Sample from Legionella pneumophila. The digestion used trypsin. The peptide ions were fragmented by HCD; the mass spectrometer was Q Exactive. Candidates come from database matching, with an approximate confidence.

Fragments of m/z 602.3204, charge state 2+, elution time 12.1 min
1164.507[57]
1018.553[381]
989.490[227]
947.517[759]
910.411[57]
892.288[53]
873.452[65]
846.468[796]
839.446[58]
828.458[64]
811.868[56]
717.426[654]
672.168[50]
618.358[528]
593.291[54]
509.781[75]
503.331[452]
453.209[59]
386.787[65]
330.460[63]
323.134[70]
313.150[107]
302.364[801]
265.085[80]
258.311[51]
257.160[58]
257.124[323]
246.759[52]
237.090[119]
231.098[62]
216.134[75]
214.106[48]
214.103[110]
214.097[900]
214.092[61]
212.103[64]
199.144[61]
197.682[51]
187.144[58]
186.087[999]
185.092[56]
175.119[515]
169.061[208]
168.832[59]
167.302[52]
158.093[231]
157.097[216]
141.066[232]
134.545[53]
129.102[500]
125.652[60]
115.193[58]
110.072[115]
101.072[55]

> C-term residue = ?
Residue: arginine (R).

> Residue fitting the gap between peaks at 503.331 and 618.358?
They sit 115.027 apart, and that matches aspartate (D) (residue mass 115.027).

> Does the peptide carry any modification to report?
None.

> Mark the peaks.
y1 (175.119); y4 (503.331); y5 (618.358); y6 (717.426); y7 (846.468); y8 (947.517); y9 (1018.553); y9^2 (509.781); b2 (186.087); b3 (257.124); y7-18 (828.458); b2-17 (169.061); a2 (158.093); TE internal (231.098)

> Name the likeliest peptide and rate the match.
ANATEVDSLKR (prob. 0.99)

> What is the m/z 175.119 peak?
m/z 175.119 represents y1, namely the last residue (R), charge 1+.

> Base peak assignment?
The peak at m/z 186.087 is b2: the first 2 residues (AN), charge 1+.

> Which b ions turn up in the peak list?
b2 and b3.

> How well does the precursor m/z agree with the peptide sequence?
A theoretical m/z of 602.3200 puts the error at +0.6 ppm.